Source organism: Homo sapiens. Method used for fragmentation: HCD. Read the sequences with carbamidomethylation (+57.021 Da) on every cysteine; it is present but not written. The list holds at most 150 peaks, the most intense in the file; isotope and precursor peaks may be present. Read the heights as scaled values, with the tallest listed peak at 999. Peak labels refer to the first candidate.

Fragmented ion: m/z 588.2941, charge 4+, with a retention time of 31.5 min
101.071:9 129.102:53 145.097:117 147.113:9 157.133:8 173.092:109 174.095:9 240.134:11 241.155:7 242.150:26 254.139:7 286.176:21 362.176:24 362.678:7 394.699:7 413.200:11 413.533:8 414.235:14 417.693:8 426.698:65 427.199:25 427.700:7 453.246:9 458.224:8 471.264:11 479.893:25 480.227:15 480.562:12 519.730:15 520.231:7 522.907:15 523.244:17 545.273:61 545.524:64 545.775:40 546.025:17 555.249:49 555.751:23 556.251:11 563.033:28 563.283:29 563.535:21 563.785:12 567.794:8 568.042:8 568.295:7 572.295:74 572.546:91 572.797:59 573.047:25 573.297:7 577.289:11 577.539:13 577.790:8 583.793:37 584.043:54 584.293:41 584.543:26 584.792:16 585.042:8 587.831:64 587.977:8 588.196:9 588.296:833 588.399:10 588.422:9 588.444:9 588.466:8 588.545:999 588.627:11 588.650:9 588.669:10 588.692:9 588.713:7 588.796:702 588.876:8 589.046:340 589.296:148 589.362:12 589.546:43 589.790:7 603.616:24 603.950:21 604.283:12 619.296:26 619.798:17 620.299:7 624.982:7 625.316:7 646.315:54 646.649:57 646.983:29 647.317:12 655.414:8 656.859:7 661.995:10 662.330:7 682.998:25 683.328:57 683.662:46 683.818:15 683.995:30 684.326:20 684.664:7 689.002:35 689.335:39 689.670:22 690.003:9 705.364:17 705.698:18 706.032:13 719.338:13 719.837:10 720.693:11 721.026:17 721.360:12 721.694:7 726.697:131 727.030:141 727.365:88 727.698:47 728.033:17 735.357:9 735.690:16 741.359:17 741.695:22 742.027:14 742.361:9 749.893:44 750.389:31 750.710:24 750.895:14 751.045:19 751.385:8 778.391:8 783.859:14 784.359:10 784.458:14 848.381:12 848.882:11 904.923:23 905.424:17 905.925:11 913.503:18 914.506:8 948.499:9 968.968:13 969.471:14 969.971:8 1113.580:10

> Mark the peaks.
101.071 imm(Q), 129.102 y1-H2O, 145.097 a2, 147.113 y1, 173.092 b2, 174.095 b2 M+1, 242.150 internal-LQ, 254.139 y4^2, 286.176 b3, 362.176 y6^2, 362.678 y6^2 M+1, 394.699 y7-CH4SO^2, 413.200 y11^3, 413.533 y11^3 M+1, 414.235 b4, 417.693 y7-H2O^2, 426.698 y7^2, 427.199 y7^2 M+1, 427.700 y7^2 M+2, 458.224 internal-EAEK, 479.893 y13^3, 480.227 y13^3 M+1, 480.562 y13^3 M+2, 519.730 y9^2, 520.231 y9^2 M+1, 522.907 y14^3, 523.244 y14^3 M+1, 545.273 y19^4, 545.524 y19^4 M+1, 545.775 y19^4 M+2, 546.025 y19^4 M+3, 555.249 y10^2, 555.751 y10^2 M+1, 556.251 y10^2 M+2, 563.033 y20^4, 563.283 y20^4 M+1, 563.535 y20^4 M+2, 563.785 y20^4 M+3, 572.295 p-CH4SO^4, 572.546 p-CH4SO^4 M+1, 572.797 p-CH4SO^4 M+2, 573.047 p-CH4SO^4 M+3, 583.793 p-H2O^4, 584.043 p-NH3^4, 584.293 p-NH3^4 M+1, 584.543 p-NH3^4 M+2, 584.792 p-NH3^4 M+3, 588.296 p^4, 603.616 y16^3, 603.950 y16^3 M+1, 604.283 y16^3 M+2, 619.296 y11^2, 619.798 y11^2 M+1, 620.299 y11^2 M+2, 646.315 y17^3, 646.649 y17^3 M+1, 646.983 y17^3 M+2, 647.317 y17^3 M+3, 655.414 b6, 656.859 b12^2, 683.818 y12^2, 684.326 y12^2 M+1, 689.002 y18^3, 689.335 y18^3 M+1, 689.670 y18^3 M+2, 690.003 y18^3 M+3, 719.338 y13^2, 719.837 y13^2 M+1, 726.697 y19^3, 727.030 y19^3 M+1, 727.365 y19^3 M+2, 727.698 y19^3 M+3, 735.357 b20^3, 735.690 b20^3 M+1, 749.893 b14^2, 750.389 b14^2 M+1, 750.895 b14^2 M+2, 783.859 y14^2, 784.359 y14^2 M+1, 784.458 b7, 848.381 y15^2, 848.882 y15^2 M+1, 904.923 y16^2, 905.424 y16^2 M+1, 905.925 y16^2 M+2, 913.503 b8, 914.506 b8 M+1, 968.968 y17^2, 969.471 y17^2 M+1, 969.971 y17^2 M+2, 1113.580 b10

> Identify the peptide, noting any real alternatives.
* TALQKLEEAEKAADESERGM(+15.99)K, 99%